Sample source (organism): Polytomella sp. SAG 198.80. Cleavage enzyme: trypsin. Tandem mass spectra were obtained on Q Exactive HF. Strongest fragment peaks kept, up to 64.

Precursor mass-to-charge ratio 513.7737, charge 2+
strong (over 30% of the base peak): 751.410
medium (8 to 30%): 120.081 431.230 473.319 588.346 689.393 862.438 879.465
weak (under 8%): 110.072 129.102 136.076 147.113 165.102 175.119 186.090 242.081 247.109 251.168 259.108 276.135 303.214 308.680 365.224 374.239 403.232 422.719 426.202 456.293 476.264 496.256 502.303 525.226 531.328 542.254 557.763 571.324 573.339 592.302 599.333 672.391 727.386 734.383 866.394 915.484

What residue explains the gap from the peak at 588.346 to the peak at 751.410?
The step is 163.064; tyrosine (Y) has residue mass 163.063 and matches it.

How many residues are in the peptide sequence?
8 residues.

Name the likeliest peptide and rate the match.
FQYDGLKR (0.99)

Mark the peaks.
120.081 is immonium F, 136.076 is immonium Y, 175.119 is y(1), 259.108 is b(2)-NH3, 276.135 is b(2), 303.214 is y(2), 431.230 is y(7)-H2O++, 456.293 is y(4)-NH3, 473.319 is y(4), 571.324 is y(5)-NH3, 588.346 is y(5), 734.383 is y(6)-NH3, 751.410 is y(6), 862.438 is y(7)-NH3, 879.465 is y(7)